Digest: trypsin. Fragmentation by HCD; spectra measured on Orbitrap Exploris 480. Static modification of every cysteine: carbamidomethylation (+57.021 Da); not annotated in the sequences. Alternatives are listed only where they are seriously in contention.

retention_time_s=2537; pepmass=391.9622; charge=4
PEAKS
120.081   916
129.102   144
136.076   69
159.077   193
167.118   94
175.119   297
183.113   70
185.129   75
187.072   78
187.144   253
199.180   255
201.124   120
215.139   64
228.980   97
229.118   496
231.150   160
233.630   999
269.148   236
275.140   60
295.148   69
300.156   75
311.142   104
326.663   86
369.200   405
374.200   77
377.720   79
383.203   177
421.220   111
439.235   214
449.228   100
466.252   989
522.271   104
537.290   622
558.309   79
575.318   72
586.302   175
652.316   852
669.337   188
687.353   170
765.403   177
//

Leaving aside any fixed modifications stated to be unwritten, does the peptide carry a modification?
No, none to report.

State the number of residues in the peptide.
Peptide length = 13 residues.

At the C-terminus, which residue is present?
R, that is, arginine.

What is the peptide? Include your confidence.
KYFFTIIDAPGHR
Confidence: very strong

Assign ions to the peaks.
mz,ion
120.081,imm F
136.076,imm Y
159.077,int. DA-CO
175.119,y1
187.072,int. DA
187.144,int. TI-CO
201.124,int. ID-CO
215.139,int. TI
229.118,int. ID
233.630,y4²⁺
269.148,y5²⁺
275.140,b2-NH3
295.148,y2-NH3
300.156,int. IDA
311.142,int. YF
326.663,y6²⁺
369.200,y3
374.200,y7-H2O²⁺
383.203,y7²⁺
421.220,b3-H2O
439.235,b3
449.228,y4-NH3
466.252,y4
537.290,y5
558.309,a4
586.302,b4
652.316,y6
669.337,b5-H2O
687.353,b5
765.403,y7

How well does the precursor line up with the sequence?
The expected m/z is 391.9622, making the error -0.1 ppm.

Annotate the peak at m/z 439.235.
The peak at m/z 439.235 belongs to b3, i.e. the first 3 residues (KYF), charge 1+.